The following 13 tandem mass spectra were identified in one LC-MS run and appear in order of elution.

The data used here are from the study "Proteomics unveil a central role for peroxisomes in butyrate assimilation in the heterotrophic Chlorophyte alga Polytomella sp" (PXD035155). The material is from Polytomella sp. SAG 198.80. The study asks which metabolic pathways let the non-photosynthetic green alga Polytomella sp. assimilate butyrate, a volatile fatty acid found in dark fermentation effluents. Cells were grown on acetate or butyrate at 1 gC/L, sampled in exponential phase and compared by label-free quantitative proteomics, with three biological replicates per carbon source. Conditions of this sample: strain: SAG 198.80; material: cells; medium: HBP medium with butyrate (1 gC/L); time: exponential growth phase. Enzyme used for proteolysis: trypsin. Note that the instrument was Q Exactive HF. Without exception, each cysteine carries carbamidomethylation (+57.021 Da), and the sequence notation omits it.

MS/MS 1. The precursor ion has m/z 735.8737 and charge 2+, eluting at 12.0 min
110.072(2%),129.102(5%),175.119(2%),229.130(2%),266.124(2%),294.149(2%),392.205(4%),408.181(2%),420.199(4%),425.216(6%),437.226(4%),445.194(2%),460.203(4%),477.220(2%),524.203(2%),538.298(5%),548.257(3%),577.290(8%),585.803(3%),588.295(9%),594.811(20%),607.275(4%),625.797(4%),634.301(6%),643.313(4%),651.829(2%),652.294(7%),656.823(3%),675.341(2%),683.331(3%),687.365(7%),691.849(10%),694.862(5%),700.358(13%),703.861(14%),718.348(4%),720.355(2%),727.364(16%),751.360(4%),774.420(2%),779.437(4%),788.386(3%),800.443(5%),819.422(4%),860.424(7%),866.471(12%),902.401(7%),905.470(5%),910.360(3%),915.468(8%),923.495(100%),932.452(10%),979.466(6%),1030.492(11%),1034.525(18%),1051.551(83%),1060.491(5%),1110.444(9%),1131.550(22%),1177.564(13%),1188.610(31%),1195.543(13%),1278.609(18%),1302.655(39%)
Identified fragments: 175.12: y1+ +R | 425.22: y3+ +SY | 538.30: y4+ +I | 779.44: y6+ +QI | 866.47: y7+ +S | 923.50: y8+ +G | 1051.55: y9+ +Q | 1188.61: y10+ +H | 594.81: y10++ | 1302.66: y11+ +N | 651.83: y11++ | 700.36: y12++ +P | 420.20: b4+ | 548.26: b5+ +Q | 1034.53: y9-NH3+ | 585.80: y10-H2O++ | 643.31: y11-NH3++ | 691.85: y12-NH3++ | 392.21: a4+ | 727.36: p-NH3++ | 266.12: int HQ | 477.22: int PNHQ | 110.07: imm(H)
Plausible peptides: {"APNHQGSQIISYR": "99%"}
PTMs: none
Formula: C63H99N21O20
Monoisotopic mass: 1469.7375 Da
Matched intensity: 60%
Protein match: Clathrin heavy chain (PPAR00522_LOCUS12783, A0A7S0V4E8)

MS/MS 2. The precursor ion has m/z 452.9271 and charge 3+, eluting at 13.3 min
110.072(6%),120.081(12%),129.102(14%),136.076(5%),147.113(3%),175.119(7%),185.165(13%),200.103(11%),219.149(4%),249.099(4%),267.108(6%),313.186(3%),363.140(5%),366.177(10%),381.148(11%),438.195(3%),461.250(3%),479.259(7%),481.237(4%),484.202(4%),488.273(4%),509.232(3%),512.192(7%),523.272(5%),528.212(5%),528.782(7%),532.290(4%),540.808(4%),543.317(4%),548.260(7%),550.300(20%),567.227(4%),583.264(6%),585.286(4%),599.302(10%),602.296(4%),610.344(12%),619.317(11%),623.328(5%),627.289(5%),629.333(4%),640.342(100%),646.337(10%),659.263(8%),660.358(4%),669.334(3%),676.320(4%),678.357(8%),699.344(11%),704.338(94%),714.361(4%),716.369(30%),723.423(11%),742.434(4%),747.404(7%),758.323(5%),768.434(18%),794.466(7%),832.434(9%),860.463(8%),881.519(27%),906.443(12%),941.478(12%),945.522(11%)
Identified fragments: 175.12: y1+ +R | 704.34: y6+ | 832.43: y7+ +K | 945.52: y8+ +L | 640.34: y6-CH4SO+ | 768.43: y7-CH4SO+ | 881.52: y8-CH4SO+ | 528.78: y9-NH3++ | 185.17: a2+ | 313.19: int AQL
Plausible peptides: {"LVAQLKPADM[+15.9949]VR": "90%"}
PTMs: oxidation on M10
Formula: C59H105N17O17S
Monoisotopic mass: 1355.7595 Da
Matched intensity: 43%
Protein match: Large ribosomal subunit protein mL45 (PPAR00522_LOCUS14007, A0A7S0YJB0)

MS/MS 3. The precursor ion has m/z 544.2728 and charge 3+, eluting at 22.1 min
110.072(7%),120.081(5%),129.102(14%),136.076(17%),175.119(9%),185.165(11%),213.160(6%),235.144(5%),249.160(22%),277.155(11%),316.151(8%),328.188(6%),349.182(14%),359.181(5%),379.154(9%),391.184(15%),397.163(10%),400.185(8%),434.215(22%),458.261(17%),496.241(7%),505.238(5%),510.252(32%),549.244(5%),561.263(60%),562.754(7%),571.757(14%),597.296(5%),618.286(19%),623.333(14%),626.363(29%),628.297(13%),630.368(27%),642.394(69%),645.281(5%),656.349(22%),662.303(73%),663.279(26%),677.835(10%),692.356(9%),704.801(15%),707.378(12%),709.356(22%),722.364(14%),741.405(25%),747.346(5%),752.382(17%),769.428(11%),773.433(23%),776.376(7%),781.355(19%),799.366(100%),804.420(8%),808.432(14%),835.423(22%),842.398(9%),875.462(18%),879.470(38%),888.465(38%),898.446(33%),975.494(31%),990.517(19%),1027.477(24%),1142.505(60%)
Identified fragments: 175.12: y1+ +R | 349.18: y3+ +SS | 561.26: y5+ +PD | 662.30: y6+ +T | 799.37: y7+ +H | 400.19: y7++ | 898.45: y8+ +V | 1027.48: y9+ +E | 1142.51: y10+ +D | 571.76: y10++ | 628.30: y11++ +I | 677.84: y12++ +V | 277.16: b2+ +IY | 645.28: y6-NH3+ | 781.36: y7-H2O+ | 391.18: y7-H2O++ | 505.24: y9-H2O++ | 562.75: y10-H2O++ | 249.16: a2+ | 185.17: int VI-CO | 213.16: int VI | 328.19: int VID | 110.07: imm(H) | 136.08: imm(Y)
Plausible peptides: {"IYVIDEVHTPDSSR": "99%"}
PTMs: none
Formula: C71H111N19O25
Monoisotopic mass: 1629.7999 Da
Matched intensity: 44%
Protein match: Phosphoribosylaminoimidazole-succinocarboxamide synthase, chloroplastic (PPAR00522_LOCUS7630, A0A7S0UT39)
Another precursor seems to contribute: LSDMPVAISR (2+, m/z 544.79): 316.15: b3+ | 642.39: y6+ | 773.43: y7+ | 888.47: y8+ | 975.49: y9+

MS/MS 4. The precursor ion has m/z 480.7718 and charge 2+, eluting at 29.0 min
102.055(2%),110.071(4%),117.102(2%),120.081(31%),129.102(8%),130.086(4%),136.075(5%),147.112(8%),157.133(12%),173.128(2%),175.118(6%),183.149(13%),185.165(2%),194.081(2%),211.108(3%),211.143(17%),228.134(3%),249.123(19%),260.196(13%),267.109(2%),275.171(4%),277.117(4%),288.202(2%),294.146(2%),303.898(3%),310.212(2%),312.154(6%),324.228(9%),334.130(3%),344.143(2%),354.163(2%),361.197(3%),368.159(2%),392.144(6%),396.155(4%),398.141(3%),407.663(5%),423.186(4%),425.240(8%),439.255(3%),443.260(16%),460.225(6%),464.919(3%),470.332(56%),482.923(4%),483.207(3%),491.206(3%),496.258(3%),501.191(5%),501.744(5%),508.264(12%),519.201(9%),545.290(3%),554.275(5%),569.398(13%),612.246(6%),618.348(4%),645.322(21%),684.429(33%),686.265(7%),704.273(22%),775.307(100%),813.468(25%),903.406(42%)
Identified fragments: 147.11: y1+ +K | 260.20: y2+ +I | 470.33: y4+ +PL | 569.40: y5+ +V | 684.43: y6+ +D | 813.47: y7+ +E | 277.12: b2+ +FE | 392.14: b3+ +D | 129.10: y1-H2O+ | 130.09: y1-NH3+ | 249.12: a2+ | 310.21: int VPL | 312.15: int DVP | 324.23: int PLI | 344.14: int EDV | 425.24: int DVPL | 102.06: imm(E) | 120.08: imm(F)
Plausible peptides: {"FEDVPLIK": "99%"}
PTMs: none
Formula: C46H73N9O13
Monoisotopic mass: 959.5328 Da
Matched intensity: 39%
Protein match: Saposin B-type domain-containing protein (PPAR00522_LOCUS1324, A0A7S0Y9Y7)

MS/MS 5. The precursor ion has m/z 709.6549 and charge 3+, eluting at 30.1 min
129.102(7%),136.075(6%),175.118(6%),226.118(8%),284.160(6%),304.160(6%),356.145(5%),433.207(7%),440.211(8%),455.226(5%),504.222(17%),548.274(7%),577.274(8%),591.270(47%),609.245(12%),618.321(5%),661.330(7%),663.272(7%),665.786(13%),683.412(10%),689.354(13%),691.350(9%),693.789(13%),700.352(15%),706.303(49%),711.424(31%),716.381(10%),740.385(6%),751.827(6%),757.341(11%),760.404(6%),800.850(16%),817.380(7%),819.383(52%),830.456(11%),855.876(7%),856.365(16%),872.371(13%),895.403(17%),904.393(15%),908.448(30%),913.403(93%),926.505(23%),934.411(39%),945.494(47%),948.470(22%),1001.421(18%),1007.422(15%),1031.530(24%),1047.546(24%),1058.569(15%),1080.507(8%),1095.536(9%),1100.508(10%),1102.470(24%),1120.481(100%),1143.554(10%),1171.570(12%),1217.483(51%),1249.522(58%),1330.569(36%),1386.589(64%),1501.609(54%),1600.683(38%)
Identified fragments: 175.12: y1+ +R | 304.16: y2+ +E | 433.21: y3+ +E | 591.27: y5+ +SA | 706.30: y6+ +D | 819.38: y7+ +L | 934.41: y8+ +D | 1120.48: y9+ +W | 1249.52: y10+ +E | 1386.59: y11+ +H | 693.79: y11++ | 1501.61: y12+ +D | 1600.68: y13+ +V | 800.85: y13++ | 913.40: y15++ +PQ | 1102.47: y9-H2O+ | 855.88: y14-H2O++ | 856.37: y14-NH3++ | 904.39: y15-H2O++ | 284.16: b3-H2O+ | 226.12: int PQ | 440.21: int PQVD | 577.27: int PQVDH
Plausible peptides: {"TSLPQVDHEWDLDSAEER": "99%"}
PTMs: none
Formula: C90H135N25O35
Monoisotopic mass: 2125.9552 Da
Matched intensity: 54%
Protein match: ER membrane protein complex subunit 3 (PPAR00522_LOCUS2572, A0A7S0UTB4)
Another precursor seems to contribute: EMESFGLLDTEDHDGTAEK (3+, m/z 708.64): 757.34: y7+ | 872.37: y8+ | 1217.48: y11+ | 1330.57: y12+

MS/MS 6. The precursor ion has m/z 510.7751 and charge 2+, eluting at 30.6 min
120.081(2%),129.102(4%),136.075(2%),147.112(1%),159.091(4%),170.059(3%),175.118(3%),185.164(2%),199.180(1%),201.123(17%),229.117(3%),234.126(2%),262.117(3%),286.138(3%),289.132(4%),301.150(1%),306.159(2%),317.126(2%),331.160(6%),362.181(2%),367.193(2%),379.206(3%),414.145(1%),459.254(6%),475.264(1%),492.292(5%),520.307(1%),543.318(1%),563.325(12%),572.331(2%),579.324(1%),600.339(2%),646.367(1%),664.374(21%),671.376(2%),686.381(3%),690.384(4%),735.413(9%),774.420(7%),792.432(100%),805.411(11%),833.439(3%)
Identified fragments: 175.12: y1+ +R | 379.21: y3+ +GF | 492.29: y4+ +L | 563.33: y5+ +A | 664.37: y6+ +T | 735.41: y7+ +A | 792.43: y8+ +G | 229.12: b2+ +DI | 286.14: b3+ +G | 362.18: y3-NH3+ | 475.26: y4-NH3+ | 646.37: y6-H2O+ | 774.42: y8-H2O+ | 201.12: a2+ | 301.15: int GATA | 120.08: imm(F)
Plausible peptides: {"DIGATALGFR": "99%"}
PTMs: none
Formula: C45H73N13O14
Monoisotopic mass: 1019.5400 Da
Matched intensity: 71%
Protein match: Uncharacterized protein (PPAR00522_LOCUS6147, A0A7S0YGV5)

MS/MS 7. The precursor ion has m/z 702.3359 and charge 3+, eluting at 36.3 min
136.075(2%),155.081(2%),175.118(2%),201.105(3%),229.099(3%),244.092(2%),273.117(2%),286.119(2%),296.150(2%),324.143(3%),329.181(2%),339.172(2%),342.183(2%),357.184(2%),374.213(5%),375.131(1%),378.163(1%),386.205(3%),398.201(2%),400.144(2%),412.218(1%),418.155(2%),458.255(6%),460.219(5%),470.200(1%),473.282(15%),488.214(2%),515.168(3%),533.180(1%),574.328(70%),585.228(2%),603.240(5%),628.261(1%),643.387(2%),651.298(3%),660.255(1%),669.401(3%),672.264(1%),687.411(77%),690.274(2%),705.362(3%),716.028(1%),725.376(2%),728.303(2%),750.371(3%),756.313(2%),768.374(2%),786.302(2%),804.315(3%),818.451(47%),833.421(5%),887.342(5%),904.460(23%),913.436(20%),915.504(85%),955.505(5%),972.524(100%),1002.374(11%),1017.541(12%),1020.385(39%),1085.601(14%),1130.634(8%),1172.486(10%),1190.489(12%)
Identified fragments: 175.12: y1+ +R | 374.21: y3+ +QA | 473.28: y4+ +V | 574.33: y5+ +T | 687.41: y6+ +I | 818.45: y7+ +M | 915.50: y8+ +P | 458.26: y8++ | 972.52: y9+ +G | 1085.60: y10+ +I | 375.13: b4+ | 488.21: b5+ +L | 603.24: b6+ +D | 690.27: b7+ +S | 804.32: b8+ +N | 1020.39: b10+ +TD | 1190.49: b12+ +IG | 357.18: y3-NH3+ | 669.40: y6-H2O+ | 955.51: y9-NH3+ | 470.20: b5-H2O+ | 585.23: b6-H2O+ | 672.26: b7-H2O+ | 786.30: b8-H2O+ | 887.34: b9-H2O+ | 1002.37: b10-H2O+ | 1172.49: b12-H2O+ | 460.22: a5+ | 155.08: int GP | 201.11: int PM-CO | 229.10: int PM | 244.09: int GEG | 286.12: int GPM | 329.18: int TVQ | 342.18: int PMI | 418.16: int DSNT
Plausible peptides: {"MGEGLDSNTDIGPMITVQAR": "99%"}
PTMs: none
Formula: C86H145N25O32S2
Monoisotopic mass: 2103.9929 Da
Matched intensity: 83%
Protein match: methylmalonate-semialdehyde dehydrogenase (CoA acylating) (PPAR00522_LOCUS416, A0A7S0UIT6)

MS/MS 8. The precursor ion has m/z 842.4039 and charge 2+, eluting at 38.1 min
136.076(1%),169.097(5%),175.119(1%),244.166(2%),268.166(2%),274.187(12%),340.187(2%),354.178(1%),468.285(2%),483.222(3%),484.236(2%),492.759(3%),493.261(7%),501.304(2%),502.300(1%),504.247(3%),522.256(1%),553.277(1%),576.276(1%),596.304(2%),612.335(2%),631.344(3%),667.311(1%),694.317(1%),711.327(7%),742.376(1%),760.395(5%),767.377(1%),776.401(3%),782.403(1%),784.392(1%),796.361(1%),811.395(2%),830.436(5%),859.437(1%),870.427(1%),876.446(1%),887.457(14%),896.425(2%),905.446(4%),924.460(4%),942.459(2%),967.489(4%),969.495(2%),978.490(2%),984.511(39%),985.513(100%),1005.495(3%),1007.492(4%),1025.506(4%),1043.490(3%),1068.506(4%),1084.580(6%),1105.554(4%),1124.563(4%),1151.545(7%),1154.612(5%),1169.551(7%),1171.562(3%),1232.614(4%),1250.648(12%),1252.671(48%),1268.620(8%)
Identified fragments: 244.17: y2+ +PK | 522.26: y4+ +YD | 782.40: y6+ +FI | 1043.49: y8+ +TC | 1171.56: y10+ +GA | 742.38: b8+ | 504.25: y4-H2O+ | 136.08: imm(Y)
Plausible peptides: {"GLINDGATCFIYDPK": "90%"}
PTMs: only the fixed ones
Formula: C75H114N18O24S
Monoisotopic mass: 1682.7974 Da
Matched intensity: 4%
Protein match: UDP-glucose 6-dehydrogenase (PPAR00522_LOCUS13861, A0A7S0YIZ8)

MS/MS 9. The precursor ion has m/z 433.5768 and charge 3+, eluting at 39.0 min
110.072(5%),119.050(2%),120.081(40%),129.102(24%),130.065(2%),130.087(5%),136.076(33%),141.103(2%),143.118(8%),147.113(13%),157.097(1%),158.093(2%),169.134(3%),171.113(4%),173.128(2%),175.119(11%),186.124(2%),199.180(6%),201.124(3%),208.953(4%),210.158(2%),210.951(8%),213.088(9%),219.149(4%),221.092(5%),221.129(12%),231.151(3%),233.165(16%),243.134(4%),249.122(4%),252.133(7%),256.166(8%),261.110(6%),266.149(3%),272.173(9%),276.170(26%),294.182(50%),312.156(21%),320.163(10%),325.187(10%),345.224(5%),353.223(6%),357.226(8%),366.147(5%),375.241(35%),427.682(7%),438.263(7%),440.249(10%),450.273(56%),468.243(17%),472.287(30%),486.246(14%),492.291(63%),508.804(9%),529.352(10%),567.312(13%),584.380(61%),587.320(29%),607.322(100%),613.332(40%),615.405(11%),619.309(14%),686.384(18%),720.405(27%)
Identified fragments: 147.11: y1+ +K | 294.18: y2+ +F | 450.27: y4+ +GV | 613.33: y5+ +Y | 276.17: b2+ +FK | 375.24: b3+ +V | 472.29: b4+ +P | 587.32: b5+ +D | 686.38: b6+ +V | 129.10: y1-H2O+ | 130.09: y1-NH3+ | 567.31: y10-H2O++ | 357.23: b3-H2O+ | 157.10: int GV | 213.09: int PD | 221.09: int YG | 312.16: int VPD | 320.16: int VYG | 440.25: int KVPD | 120.08: imm(F) | 136.08: imm(Y)
Plausible peptides: {"FKVPDVYGVFK": "99%"}
PTMs: none
Formula: C65H95N13O15
Monoisotopic mass: 1297.7071 Da
Matched intensity: 48%

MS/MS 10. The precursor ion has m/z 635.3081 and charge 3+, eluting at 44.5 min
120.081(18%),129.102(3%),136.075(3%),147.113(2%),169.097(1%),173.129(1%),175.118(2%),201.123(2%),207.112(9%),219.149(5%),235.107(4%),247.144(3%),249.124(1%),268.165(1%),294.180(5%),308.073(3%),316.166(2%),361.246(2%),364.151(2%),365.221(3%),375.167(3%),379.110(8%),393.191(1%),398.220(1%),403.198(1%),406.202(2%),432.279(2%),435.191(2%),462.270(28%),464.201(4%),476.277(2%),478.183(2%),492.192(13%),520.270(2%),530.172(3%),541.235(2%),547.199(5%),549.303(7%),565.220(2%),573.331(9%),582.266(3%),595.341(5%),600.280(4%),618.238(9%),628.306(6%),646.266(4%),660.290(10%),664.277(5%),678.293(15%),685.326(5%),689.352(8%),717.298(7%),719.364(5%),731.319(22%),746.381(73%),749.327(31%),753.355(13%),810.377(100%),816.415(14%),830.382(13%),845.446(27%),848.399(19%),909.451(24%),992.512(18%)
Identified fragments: 147.11: y1+ +K | 294.18: y2+ +F | 365.22: y3+ +A | 462.27: y4+ +P | 549.30: y5+ +S | 753.36: y7+ +GM[+15.9949] | 810.38: y8+ +G | 909.45: y9+ +V | 308.07: b2+ +CM[+15.9949] | 379.11: b3+ +A | 492.19: b4+ +I | 678.29: b6+ +SV | 749.33: b7+ +A | 848.40: b8+ +V | 129.10: y1-H2O+ | 746.38: y8-CH4SO+ | 845.45: y9-CH4SO+ | 992.51: y10-CH4SO+ | 660.29: b6-H2O+ | 731.32: b7-H2O+ | 830.38: b8-H2O+ | 464.20: a4+ | 169.10: int PA | 173.13: int IS-CO | 201.12: int IS | 219.15: int VF-CO | 247.14: int VF | 316.17: int PAF | 403.20: int SPAF | 120.08: imm(F)
Plausible peptides: {"CM[+15.9949]AISVAVFVGGM[+15.9949]SPAFK": "99%"}
PTMs: oxidation on M2 and oxidation on M13
Formula: C84H134N20O24S3
Monoisotopic mass: 1902.9042 Da
Matched intensity: 78%
Protein match: methylmalonate-semialdehyde dehydrogenase (CoA acylating) (PPAR00522_LOCUS416, A0A7S0UIT6)

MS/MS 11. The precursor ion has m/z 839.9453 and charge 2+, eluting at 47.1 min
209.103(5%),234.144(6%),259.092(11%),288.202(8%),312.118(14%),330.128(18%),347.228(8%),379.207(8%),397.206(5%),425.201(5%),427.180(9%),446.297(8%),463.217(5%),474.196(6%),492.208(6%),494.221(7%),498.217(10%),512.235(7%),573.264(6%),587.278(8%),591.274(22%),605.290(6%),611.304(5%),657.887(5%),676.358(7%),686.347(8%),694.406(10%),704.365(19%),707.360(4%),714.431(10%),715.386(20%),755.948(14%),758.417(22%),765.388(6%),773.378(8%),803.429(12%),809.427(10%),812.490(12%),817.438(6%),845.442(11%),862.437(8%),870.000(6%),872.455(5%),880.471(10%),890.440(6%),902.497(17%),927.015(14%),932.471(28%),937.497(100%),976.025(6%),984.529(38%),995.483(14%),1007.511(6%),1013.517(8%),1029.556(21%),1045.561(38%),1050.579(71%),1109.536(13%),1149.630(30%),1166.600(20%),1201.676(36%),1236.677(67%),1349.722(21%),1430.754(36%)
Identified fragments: 234.14: y2+ +SK | 347.23: y3+ +I | 446.30: y4+ +V | 694.41: y6+ +TF | 809.43: y7+ +D | 880.47: y8+ +A | 937.50: y9+ +G | 1050.58: y10+ +L | 1236.68: y12+ +SV | 259.09: b2+ +EE | 330.13: b3+ +A | 312.12: b3-H2O+ | 425.20: b4-H2O+ | 512.24: b5-H2O+ | 611.30: b6-H2O+ | 463.22: int DTFV
Plausible peptides: {"EEALSVLGADTFVISK": "99%"}
PTMs: none
Formula: C75H123N17O26
Monoisotopic mass: 1677.8825 Da
Matched intensity: 36%
Protein match: Enoyl reductase (ER) domain-containing protein (PPAR00522_LOCUS9525, A0A7S0UZI6)

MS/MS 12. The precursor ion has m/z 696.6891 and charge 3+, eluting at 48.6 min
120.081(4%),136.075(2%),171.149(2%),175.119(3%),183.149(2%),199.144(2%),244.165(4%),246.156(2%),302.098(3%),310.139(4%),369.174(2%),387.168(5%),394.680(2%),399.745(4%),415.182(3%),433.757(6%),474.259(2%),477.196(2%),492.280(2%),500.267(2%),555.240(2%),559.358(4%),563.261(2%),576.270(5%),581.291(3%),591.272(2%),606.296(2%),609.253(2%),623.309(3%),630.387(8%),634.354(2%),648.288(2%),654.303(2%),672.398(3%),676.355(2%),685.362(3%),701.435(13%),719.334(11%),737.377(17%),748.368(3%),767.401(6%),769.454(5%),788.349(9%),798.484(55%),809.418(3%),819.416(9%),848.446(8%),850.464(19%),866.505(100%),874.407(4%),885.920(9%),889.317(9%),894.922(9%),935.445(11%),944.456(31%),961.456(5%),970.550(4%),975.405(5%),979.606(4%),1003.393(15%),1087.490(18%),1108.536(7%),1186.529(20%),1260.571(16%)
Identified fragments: 581.29: y5+ | 737.38: y7+ +GV | 850.46: y8+ +L | 685.36: y13++ | 648.29: b6+ | 719.33: b7+ +A | 676.36: y13-H2O++ | 120.08: imm(F)
Plausible peptides: {"FSGVEQAPPDPILGVSEAFK": "90%"}
PTMs: none
Formula: C96H146N22O30
Monoisotopic mass: 2087.0575 Da
Matched intensity: 12%
Protein match: Aspartate aminotransferase (PPAR00522_LOCUS18601, A0A7S0YPE3)

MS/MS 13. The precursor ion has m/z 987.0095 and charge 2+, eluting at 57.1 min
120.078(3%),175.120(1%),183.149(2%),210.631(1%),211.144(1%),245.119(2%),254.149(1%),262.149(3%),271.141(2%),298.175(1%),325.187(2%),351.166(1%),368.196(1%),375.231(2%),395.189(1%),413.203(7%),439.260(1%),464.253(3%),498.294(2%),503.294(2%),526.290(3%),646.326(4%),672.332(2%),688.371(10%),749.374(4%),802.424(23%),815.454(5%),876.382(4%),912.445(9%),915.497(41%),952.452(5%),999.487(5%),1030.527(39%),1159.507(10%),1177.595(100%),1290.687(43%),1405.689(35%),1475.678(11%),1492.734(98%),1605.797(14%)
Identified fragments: 175.12: y1+ +R | 262.15: y2+ +S | 375.23: y3+ +L | 503.29: y5+ +GA | 688.37: y8+ +GGA | 802.42: y9+ +N | 915.50: y10+ +L | 1030.53: y11+ +D | 1177.60: y12+ +F | 1290.69: y13+ +I | 1405.69: y14+ +D | 1492.73: y15+ +S | 1605.80: y16+ +L | 271.14: b3+ +VGN | 368.20: b4+ +P | 351.17: b4-NH3+ | 464.25: b5-NH3+ | 183.15: int PL-CO | 211.14: int PL | 298.18: int PLS | 325.19: int NPL | 413.20: int PLSD | 526.29: int PLSDI
Plausible peptides: {"VGNPLSDIFDLNGGAGALSR": "99%"}
PTMs: none
Formula: C85H137N25O29
Monoisotopic mass: 1972.0014 Da
Matched intensity: 86%